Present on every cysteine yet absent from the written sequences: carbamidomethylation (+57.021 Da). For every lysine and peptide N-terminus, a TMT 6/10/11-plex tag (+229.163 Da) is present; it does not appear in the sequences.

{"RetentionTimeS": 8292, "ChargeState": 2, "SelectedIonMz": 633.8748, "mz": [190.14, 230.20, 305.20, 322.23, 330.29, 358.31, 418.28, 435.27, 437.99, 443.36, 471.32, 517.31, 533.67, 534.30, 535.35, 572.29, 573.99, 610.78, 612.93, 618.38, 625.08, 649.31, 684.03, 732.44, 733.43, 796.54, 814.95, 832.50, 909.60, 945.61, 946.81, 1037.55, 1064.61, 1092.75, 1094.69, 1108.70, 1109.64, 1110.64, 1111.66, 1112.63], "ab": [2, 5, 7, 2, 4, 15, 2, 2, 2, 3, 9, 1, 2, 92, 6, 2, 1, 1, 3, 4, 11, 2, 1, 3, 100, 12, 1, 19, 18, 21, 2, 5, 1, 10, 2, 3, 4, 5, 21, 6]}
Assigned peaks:
305.20  y2-NH3
322.23  y2
330.29  a1
358.31  b1
435.27  y3
443.36  a2
471.32  b2
534.30  y4
535.35  y4 isotope
618.38  b3
625.08  parent-H2O++
649.31  y5
733.43  b4
796.54  y6
832.50  b5
909.60  y7
945.61  b6
1092.75  b7
Best candidate: QIFDVIFR
Estimated confidence: confident
Molecular formula: C58[13C]4H96N13[15N]O14; Precursor mass error: +1.2 ppm; Protein match: Glycosyl group 1 family protein (PAPYR_8754, A0ABQ8UA14); Organism: Paratrimastix pyriformis; Measured neutral mass: 1265.735 Da; Order not shown by the fragments: none

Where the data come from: Source species: Paratrimastix pyriformis. Experimental condition: material: cells; tmt channels: differential centrifugation subcellular fractions (LOPIT). Proteolysis was carried out with trypsin. The mass spectrometer used was Orbitrap Fusion, with CID as the fragmentation method. MS2 resolution: low (0.5 m/z tolerance).